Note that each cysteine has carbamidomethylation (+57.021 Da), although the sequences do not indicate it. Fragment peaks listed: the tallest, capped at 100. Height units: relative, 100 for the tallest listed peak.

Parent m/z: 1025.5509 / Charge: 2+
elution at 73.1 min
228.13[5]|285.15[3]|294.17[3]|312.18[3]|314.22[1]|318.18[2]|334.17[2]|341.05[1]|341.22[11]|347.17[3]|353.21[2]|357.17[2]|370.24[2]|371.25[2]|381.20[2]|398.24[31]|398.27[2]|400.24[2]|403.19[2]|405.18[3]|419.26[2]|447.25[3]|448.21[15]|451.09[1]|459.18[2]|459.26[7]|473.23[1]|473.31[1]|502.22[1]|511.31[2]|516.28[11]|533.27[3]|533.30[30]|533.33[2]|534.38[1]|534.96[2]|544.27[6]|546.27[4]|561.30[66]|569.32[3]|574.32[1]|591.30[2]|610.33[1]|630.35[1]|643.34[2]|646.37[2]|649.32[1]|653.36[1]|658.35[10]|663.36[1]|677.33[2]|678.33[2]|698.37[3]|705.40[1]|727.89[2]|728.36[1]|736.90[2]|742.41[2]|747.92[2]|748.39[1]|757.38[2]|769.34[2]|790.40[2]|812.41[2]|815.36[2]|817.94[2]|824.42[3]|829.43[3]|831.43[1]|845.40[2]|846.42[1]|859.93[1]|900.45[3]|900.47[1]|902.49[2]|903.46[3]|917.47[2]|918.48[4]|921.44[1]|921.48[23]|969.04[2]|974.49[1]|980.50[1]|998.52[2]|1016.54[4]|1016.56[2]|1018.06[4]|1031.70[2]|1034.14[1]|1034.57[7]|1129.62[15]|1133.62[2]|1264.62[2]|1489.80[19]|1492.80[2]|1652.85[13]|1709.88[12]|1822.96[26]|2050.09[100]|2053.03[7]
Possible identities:
- NILGYPSTAVLPYSQALSR (99%)
Modifications: none
Bond coverage: 12 of 18
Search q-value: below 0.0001
Neutral mass: 2049.087 Da
Order not fixed by the main ion series: N1-I2, Y13-S14, Q15-R19
Matched peaks: [(574.32, "y5"), (824.42, "y7"), (921.48, "y8"), (1034.57, "y9"), (1133.62, "y10"), (653.36, "y12++"), (1489.80, "y14"), (1652.85, "y15"), (1709.88, "y16"), (1822.96, "y17"), (228.13, "b2"), (341.22, "b3"), (398.24, "b4"), (561.30, "b5"), (658.35, "b6"), (846.42, "b8"), (917.47, "b9"), (1016.54, "b10"), (1129.62, "b11"), (643.34, "y6-H2O"), (903.46, "y8-H2O"), (1016.56, "y9-H2O"), (736.90, "y14-NH3++"), (817.94, "y15-H2O++"), (544.27, "b5-NH3"), (728.36, "b7-NH3"), (900.45, "b9-NH3"), (998.52, "b10-H2O"), (370.24, "a4"), (533.30, "a5"), (2050.09, "precursor"), (334.17, "internal LGY"), (405.18, "internal GYPS"), (569.32, "internal PSTAVL")]

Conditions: The sample was digested using trypsin.